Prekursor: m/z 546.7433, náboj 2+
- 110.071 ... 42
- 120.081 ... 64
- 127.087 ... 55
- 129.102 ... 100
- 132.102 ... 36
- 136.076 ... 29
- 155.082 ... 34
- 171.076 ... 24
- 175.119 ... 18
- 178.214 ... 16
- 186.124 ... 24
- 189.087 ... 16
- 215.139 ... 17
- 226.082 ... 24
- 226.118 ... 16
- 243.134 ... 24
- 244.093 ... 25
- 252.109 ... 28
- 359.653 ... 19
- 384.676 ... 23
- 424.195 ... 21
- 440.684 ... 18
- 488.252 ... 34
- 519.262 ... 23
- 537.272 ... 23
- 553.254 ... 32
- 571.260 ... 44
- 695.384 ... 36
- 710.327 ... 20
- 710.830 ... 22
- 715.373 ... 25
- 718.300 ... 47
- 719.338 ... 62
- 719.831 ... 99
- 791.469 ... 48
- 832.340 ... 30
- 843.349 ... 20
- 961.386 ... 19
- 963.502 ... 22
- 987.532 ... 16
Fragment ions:
- 120.081: immonium F
- 718.300: b6+
- 571.260: b5+
- 110.071: immonium H
- 132.102: y1+
- 553.254: b5-H2O+
- 832.340: b7+
- 252.109: b2+
- 243.134: y2-H2O+
- 424.195: b4+
- 359.653: b6++
- 961.386: b8+
Best hit: NHATFM(ox)NEL
Confidence: 99%
PTMs: oxidation on M6
Chemical formula: C46H69N13O16S
Calculated mass: 1091.4706 Da
Bond coverage: 6 of 8
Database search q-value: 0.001
Protein: Integrator complex subunit 6 (INTS6, Q9UL03)
Protein positions: 69-77
Stretches of unproven order: N1-H2, A3-T4

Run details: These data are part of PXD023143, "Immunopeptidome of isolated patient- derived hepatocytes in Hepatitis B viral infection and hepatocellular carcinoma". The biological source of the sample is Homo sapiens. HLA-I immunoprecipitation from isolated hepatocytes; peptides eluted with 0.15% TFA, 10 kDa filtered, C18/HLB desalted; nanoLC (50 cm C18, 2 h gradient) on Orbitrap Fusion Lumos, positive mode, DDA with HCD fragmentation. No digest: the peptides were measured without adding a protease. Mass spectrometer Orbitrap Fusion Lumos, fragmentation HCD.